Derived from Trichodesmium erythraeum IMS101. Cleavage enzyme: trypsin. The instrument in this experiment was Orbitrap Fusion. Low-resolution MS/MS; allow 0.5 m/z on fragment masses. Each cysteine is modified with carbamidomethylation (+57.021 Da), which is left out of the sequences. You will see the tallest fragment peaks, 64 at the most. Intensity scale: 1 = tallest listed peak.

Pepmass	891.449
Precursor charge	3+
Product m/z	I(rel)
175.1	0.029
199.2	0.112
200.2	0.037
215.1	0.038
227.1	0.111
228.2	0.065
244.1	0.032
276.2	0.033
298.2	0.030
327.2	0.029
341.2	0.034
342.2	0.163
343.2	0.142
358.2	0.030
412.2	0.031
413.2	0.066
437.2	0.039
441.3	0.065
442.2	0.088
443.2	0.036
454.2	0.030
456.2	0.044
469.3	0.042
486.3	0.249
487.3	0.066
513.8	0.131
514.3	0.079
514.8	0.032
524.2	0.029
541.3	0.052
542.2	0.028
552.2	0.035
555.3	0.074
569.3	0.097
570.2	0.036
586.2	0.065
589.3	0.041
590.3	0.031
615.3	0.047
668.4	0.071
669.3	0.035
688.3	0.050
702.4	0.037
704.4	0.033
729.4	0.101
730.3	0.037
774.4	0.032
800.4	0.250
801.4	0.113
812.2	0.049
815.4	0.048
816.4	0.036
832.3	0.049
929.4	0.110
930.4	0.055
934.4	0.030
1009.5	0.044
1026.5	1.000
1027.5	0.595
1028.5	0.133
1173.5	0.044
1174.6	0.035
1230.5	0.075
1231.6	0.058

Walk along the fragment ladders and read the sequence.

The precursor appears at m/z 891.449 with charge 3+; its neutral mass is 2671.325 Da.

For the y series, read from the C-terminus and start from water plus a proton (19.018):
y1 175.1: +156.1 = R
y2 276.2: +101.1 = T
y4 486.3: +210.1 = possibly L/I + P (order not shown)
y5 615.3: +129.0 = E
y6 729.4: +114.1 = N
y7 800.4: +71.0 = A
y8 929.4: +129.0 = E
y9 1026.5: +97.1 = P
y10 1173.5: +147.0 = F
y11 1230.5: +57.0 = G
The last y ion falls 1441.8 short of MH+, which corresponds to an unread stretch

The b ladder begins at 1.007 (a proton) and is read from the N-terminus:
b2 227.1: +226.1 = possibly E + P, or L/I + L/I (order not shown)
b3 342.2: +115.1 = D
b4 441.3: +99.1 = V
b5 569.3: +128.0 = K/Q
b6 668.4: +99.1 = V

The complement of y 1230.5 lies 774.4 from b 668.4: an unread stretch

That gives [gap 226.1]DV(K/Q)V[gap 774.4]GFPEANE[gap 210.1]TR; these steps do not settle the rest.

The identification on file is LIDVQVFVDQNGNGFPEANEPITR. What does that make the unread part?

226.1: LI, 226.168 by calculation
774.4: FVDQNGN, 774.330 by calculation
210.1: PI, 210.137 by calculation
The peptide's calculated mass is 2671.324 Da.

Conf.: 99%
Ion assignments:
* 175.1 = y1
* 199.2 = a2
* 227.1 = b2
* 276.2 = y2
* 342.2 = b3
* 441.3 = b4
* 469.3 = y4-NH3
* 486.3 = y4
* 487.3 = y4 iso1
* 513.8 = y9(2+)
* 541.3 = a5
* 569.3 = b5
* 570.2 = b5 iso1
* 615.3 = y5
* 668.4 = b6
* 669.3 = b6 iso1
* 729.4 = y6
* 730.3 = y6 iso1
* 800.4 = y7
* 801.4 = y7 iso1
* 929.4 = y8
* 930.4 = y8 iso1
* 1009.5 = y9-NH3
* 1026.5 = y9
* 1027.5 = y9 iso1
* 1173.5 = y10
* 1174.6 = y10 iso1
* 1230.5 = y11
* 1231.6 = y11 iso1